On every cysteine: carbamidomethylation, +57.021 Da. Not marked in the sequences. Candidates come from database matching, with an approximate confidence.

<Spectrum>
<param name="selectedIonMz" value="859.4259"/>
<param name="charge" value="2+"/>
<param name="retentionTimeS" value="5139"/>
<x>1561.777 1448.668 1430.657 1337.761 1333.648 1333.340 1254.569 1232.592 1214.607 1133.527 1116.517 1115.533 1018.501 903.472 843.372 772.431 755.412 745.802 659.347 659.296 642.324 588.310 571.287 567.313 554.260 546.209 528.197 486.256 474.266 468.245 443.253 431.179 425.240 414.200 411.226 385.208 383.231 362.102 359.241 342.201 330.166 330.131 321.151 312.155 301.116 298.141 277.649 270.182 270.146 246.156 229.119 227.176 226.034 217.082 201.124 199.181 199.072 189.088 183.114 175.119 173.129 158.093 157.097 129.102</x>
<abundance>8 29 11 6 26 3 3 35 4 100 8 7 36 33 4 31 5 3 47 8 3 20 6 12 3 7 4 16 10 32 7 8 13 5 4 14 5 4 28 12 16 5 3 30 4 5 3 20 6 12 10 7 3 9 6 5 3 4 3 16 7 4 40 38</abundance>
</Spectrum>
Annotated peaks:
175.119 y1 +R
246.156 y2 +A
359.241 y3 +I
474.266 y4 +D
588.310 y5 +N
659.347 y6 +A
772.431 y7 +L
903.472 y8 +M
1018.501 y9 +D
1133.527 y10 +D
1232.592 y11 +V
1333.648 y12 +T
1448.668 y13 +D
157.097 b1 +(+43.01)-L
270.182 b2 +L
385.208 b3 +D
486.256 b4 +T
158.093 y1-NH3
571.287 y5-NH3
642.324 y6-NH3
755.412 y7-NH3
1430.657 y13-H2O
468.245 b4-H2O
567.313 b5-H2O
129.102 a1
173.129 int TV-CO
183.114 int TV-H2O
189.088 int DT-CO
199.072 int DT-H2O
201.124 int TV
217.082 int DT
229.119 int LD
301.116 int AND
312.155 int LDT-H2O
330.131 int VDD
330.166 int LDT
362.102 int DDM
414.200 int LAND
431.179 int DTVD
Candidates, best first:
#1 (+43.01)-LLDTVDDMLANDIAR [99%]
Modifications: carbamylation on the N-terminus
Molecular formula: C71H120N20O27S
Calculated mass: 1716.8353 Da
Error: +1.2 ppm
From protein: EH domain-containing protein 1 (EHD1, Q9H4M9)
Organism: Homo sapiens
Order taken from the database: none

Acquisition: The sample was taken from Homo sapiens. Recorded for this sample: clinical group: histologically normal; time: adult; material: monocytes; extract: basic reversed-phase peptide fractionation; method: basic reversed-phase fractionation, LTQ Orbitrap Elite; fraction: 14. Digestion: trypsin. The peptide ions were fragmented by HCD.